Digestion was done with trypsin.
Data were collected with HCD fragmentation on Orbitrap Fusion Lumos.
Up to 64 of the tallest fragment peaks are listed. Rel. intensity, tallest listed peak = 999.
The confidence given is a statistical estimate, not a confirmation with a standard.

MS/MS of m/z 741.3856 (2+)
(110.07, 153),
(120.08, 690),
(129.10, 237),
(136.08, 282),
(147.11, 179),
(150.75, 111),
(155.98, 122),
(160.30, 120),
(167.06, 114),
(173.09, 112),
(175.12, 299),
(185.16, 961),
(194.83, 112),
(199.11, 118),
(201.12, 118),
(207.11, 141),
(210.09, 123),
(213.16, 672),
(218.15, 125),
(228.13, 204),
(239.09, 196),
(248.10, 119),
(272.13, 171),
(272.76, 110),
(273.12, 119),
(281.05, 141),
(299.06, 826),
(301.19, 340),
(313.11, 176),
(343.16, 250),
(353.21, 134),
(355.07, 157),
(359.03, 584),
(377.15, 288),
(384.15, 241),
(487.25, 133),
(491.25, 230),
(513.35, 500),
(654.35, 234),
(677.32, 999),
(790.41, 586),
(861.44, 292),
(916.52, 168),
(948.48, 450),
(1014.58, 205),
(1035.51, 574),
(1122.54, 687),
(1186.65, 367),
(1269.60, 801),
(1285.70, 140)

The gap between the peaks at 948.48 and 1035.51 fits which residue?
Taking the difference yields 87.03, in agreement with serine (S), residue mass 87.03.

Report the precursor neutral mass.
Neutral mass: 1480.757 Da; formula: (m/z − 1.00728) × 2.

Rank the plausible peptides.
LVFSSSALGETTNR
Conf.: high, 99%

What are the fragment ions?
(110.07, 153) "none",
(120.08, 690) "imm(F)",
(129.10, 237) "none",
(136.08, 282) "none",
(147.11, 179) "none",
(150.75, 111) "none",
(155.98, 122) "none",
(160.30, 120) "none",
(167.06, 114) "none",
(173.09, 112) "none",
(175.12, 299) "y1",
(185.16, 961) "a2",
(194.83, 112) "none",
(199.11, 118) "none",
(201.12, 118) "none",
(207.11, 141) "none",
(210.09, 123) "none",
(213.16, 672) "b2",
(218.15, 125) "none",
(228.13, 204) "none",
(239.09, 196) "none",
(248.10, 119) "none",
(272.13, 171) "none",
(272.76, 110) "none",
(273.12, 119) "none",
(281.05, 141) "none",
(299.06, 826) "none",
(301.19, 340) "none",
(313.11, 176) "none",
(343.16, 250) "none",
(353.21, 134) "none",
(355.07, 157) "none",
(359.03, 584) "none",
(377.15, 288) "none",
(384.15, 241) "none",
(487.25, 133) "none",
(491.25, 230) "y4",
(513.35, 500) "none",
(654.35, 234) "none",
(677.32, 999) "y6",
(790.41, 586) "y7",
(861.44, 292) "y8",
(916.52, 168) "none",
(948.48, 450) "y9",
(1014.58, 205) "none",
(1035.51, 574) "y10",
(1122.54, 687) "y11",
(1186.65, 367) "none",
(1269.60, 801) "y12",
(1285.70, 140) "none"